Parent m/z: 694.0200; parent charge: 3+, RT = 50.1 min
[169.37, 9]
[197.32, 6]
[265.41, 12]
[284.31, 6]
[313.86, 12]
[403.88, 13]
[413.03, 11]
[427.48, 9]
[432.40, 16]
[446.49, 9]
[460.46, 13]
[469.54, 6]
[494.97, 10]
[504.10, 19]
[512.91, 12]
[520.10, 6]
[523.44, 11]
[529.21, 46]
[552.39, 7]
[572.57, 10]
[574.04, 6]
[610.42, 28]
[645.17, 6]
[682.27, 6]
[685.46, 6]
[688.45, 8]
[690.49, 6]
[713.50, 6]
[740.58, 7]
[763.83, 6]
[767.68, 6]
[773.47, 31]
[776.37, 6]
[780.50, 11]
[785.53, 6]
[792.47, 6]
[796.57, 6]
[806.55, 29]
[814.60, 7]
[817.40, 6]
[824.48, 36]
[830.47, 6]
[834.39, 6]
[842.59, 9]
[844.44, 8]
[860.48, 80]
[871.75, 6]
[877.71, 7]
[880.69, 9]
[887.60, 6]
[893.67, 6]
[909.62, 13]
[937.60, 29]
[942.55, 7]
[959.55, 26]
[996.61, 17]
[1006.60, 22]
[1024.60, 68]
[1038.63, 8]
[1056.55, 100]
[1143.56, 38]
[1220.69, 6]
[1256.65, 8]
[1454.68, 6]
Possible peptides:
- RAFGPPPTLSPVSYSSSSSR, 0.99
Precursor mass error: -0.2 ppm | Matched intensity: 78% | From protein: Peripherin isoform X1 (PRPH, A0ABM5FNU1) | Residues: 11-30 | Organism: Pogona vitticeps | Stretches of unproven order: R1-G4, P7-T8, S16-R20
Identified fragments:
mz,ion
265.41,b_5++
313.86,b_6++
413.03,b_8++
432.40,b_4+
460.46,b_9-H2O++
469.54,b_9++
504.10,b_10-H2O++
512.91,b_10++
523.44,y_5+
529.21,y_10++
552.39,b_11-H2O++
572.57,y_11++
610.42,y_6+
688.45,precursor-H2O+++
773.47,y_7+
776.37,y_15++
796.57,a_8+
806.55,b_8-H2O+
824.48,b_8+
844.44,y_17-H2O++
860.48,y_8+
909.62,a_9+
937.60,b_9+
942.55,y_9-NH3+
959.55,y_9+
996.61,a_10+
1006.60,b_10-H2O+
1024.60,b_10+
1038.63,y_10-H2O+
1056.55,y_10+
1143.56,y_11+
1220.69,b_12+
1256.65,y_12+
1454.68,y_14+

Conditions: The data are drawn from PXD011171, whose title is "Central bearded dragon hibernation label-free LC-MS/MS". Organism: Pogona vitticeps. The enzyme used for digestion was trypsin. The data come from Orbitrap Fusion Lumos. Low-resolution MS/MS; allow 0.5 m/z on fragment masses.